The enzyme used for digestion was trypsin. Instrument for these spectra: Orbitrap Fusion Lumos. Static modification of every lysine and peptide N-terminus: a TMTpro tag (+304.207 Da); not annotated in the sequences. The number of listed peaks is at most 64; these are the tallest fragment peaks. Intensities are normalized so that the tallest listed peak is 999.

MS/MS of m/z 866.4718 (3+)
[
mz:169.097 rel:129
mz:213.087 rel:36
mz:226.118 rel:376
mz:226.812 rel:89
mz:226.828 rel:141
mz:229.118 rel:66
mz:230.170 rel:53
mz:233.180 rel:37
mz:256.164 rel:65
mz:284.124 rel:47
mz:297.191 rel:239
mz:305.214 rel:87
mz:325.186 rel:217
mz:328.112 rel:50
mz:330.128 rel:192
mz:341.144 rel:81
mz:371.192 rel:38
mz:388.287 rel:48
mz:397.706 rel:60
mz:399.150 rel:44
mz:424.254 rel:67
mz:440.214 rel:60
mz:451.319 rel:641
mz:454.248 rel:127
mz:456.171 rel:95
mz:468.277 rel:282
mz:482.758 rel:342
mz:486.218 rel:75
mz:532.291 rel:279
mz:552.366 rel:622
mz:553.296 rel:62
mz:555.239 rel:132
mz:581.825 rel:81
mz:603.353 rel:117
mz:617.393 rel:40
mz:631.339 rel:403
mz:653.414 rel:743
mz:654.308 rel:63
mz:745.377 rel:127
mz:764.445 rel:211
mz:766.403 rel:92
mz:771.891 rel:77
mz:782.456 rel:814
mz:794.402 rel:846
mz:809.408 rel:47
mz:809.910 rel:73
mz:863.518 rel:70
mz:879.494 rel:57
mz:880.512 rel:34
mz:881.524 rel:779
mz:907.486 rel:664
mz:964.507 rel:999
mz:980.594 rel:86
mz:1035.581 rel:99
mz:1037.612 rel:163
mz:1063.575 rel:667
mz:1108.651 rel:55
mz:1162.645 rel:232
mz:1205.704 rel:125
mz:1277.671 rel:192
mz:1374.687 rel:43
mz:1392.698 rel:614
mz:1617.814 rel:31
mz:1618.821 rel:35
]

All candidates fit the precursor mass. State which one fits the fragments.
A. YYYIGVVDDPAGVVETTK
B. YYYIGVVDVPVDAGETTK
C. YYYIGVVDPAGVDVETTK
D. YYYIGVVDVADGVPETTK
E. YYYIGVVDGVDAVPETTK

YYYIGVVDDPAGVVETTK, listed as A. Matched b and y ion counts: 20 for A, 12 for B, 13 for C, 14 for D and 13 for E.

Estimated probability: 99%
Annotation:
964.507  b_5
794.402  b_3
782.456  y_4
881.524  y_5
653.414  y_3
1063.575  b_6
907.486  b_4
451.319  y_1
552.366  y_2
1392.698  b_9
631.339  b_2
226.118  int(PAG)
468.277  b_1
1162.645  b_7
325.186  int(PAGV)
764.445  y_4-H2O
1277.671  b_8
330.128  int(VDD)
1037.612  y_7
169.097  int(PA)
1205.704  y_9
603.353  y_9(2+)
1035.581  a_6
766.403  a_3
305.214  whole tag
980.594  y_6
341.144  int(DPAG)
863.518  y_5-H2O
424.254  int(PAGVV)
229.118  int(VE)
256.164  int(GVV)
553.296  int(PAGVVE)
440.214  int(YYI)
879.494  a_4
1108.651  y_8
328.112  int(DDP)
284.124  int(DPA)
399.150  int(DDPA)
1374.687  b_9-H2O
371.192  int(GVVD)
213.087  int(DP)
1618.821  b_12 isotope
1617.814  b_12